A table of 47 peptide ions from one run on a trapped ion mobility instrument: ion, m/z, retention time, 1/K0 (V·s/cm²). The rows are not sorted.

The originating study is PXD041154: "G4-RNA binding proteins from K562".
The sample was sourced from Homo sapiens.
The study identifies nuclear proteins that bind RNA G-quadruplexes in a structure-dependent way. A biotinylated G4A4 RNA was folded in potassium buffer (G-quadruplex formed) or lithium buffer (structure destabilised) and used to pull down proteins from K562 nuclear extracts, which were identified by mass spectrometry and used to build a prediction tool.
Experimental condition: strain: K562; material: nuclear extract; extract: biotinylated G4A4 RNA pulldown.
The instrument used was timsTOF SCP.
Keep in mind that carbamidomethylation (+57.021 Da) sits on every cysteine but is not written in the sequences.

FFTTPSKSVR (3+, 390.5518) RT 15.2 min; 1/K0 = 0.768
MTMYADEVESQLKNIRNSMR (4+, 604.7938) RT 34.1 min; 1/K0 = 0.841
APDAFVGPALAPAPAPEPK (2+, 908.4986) RT 27.1 min; 1/K0 = 1.109
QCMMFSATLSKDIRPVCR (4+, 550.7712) RT 26.2 min; 1/K0 = 0.851
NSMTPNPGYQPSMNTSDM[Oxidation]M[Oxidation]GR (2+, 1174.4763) RT 18.7 min; 1/K0 = 1.179
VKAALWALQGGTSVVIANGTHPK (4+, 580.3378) RT 28.0 min; 1/K0 = 0.890
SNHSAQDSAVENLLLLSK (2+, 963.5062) RT 32.1 min; 1/K0 = 1.155
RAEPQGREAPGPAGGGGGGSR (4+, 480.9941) RT 6.6 min; 1/K0 = 0.814
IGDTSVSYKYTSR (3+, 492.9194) RT 15.5 min; 1/K0 = 0.771
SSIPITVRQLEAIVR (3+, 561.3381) RT 35.9 min; 1/K0 = 0.779
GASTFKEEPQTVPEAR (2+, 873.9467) RT 15.2 min; 1/K0 = 1.062
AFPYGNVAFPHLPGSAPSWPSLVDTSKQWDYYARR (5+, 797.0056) RT 40.5 min; 1/K0 = 1.040
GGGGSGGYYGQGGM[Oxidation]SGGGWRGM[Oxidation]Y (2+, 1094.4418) RT 21.6 min; 1/K0 = 1.139
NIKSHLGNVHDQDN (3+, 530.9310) RT 9.4 min; 1/K0 = 0.767
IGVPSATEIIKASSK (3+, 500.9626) RT 25.9 min; 1/K0 = 0.820
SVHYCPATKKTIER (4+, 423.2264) RT 8.6 min; 1/K0 = 0.743
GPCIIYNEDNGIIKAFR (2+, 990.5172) RT 30.9 min; 1/K0 = 1.171
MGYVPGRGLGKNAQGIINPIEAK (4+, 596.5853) RT 23.9 min; 1/K0 = 0.957
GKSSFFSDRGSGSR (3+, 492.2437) RT 11.9 min; 1/K0 = 0.793
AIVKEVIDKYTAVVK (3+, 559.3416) RT 27.6 min; 1/K0 = 0.837
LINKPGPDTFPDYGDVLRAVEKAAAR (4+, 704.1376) RT 38.5 min; 1/K0 = 0.947
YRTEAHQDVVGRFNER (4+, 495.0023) RT 13.5 min; 1/K0 = 0.808
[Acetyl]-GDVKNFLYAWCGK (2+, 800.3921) RT 41.0 min; 1/K0 = 1.047
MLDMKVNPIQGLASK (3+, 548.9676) RT 28.5 min; 1/K0 = 0.806
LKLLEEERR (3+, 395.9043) RT 14.4 min; 1/K0 = 0.714
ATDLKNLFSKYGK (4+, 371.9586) RT 24.6 min; 1/K0 = 0.732
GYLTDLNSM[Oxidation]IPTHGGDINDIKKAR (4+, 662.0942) RT 23.6 min; 1/K0 = 0.926
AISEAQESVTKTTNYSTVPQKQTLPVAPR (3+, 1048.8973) RT 20.0 min; 1/K0 = 1.099
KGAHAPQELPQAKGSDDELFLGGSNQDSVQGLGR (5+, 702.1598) RT 23.5 min; 1/K0 = 0.991
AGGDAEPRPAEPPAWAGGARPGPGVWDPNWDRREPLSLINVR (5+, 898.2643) RT 32.6 min; 1/K0 = 1.088
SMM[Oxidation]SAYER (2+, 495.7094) RT 12.2 min; 1/K0 = 0.801
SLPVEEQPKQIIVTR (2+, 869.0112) RT 20.6 min; 1/K0 = 1.084
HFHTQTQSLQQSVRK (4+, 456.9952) RT 9.8 min; 1/K0 = 0.770
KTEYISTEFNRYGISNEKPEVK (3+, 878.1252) RT 20.8 min; 1/K0 = 1.054
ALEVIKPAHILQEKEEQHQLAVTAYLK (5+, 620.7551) RT 27.4 min; 1/K0 = 0.937
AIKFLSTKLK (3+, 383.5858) RT 18.5 min; 1/K0 = 0.707
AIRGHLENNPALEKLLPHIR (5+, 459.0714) RT 25.4 min; 1/K0 = 0.811
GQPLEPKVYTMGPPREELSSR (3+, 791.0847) RT 21.0 min; 1/K0 = 0.936
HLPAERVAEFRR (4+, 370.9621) RT 14.0 min; 1/K0 = 0.689
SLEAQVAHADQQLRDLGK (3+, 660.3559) RT 28.1 min; 1/K0 = 0.916
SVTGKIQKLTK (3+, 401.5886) RT 11.6 min; 1/K0 = 0.721
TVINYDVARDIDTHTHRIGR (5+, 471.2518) RT 20.4 min; 1/K0 = 0.785
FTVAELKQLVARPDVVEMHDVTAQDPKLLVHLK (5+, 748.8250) RT 34.2 min; 1/K0 = 1.031
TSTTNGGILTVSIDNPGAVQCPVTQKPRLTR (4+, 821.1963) RT 25.3 min; 1/K0 = 0.993
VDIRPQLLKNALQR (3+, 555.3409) RT 25.8 min; 1/K0 = 0.854
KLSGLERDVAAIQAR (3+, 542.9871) RT 21.4 min; 1/K0 = 0.838
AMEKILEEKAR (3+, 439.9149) RT 14.3 min; 1/K0 = 0.758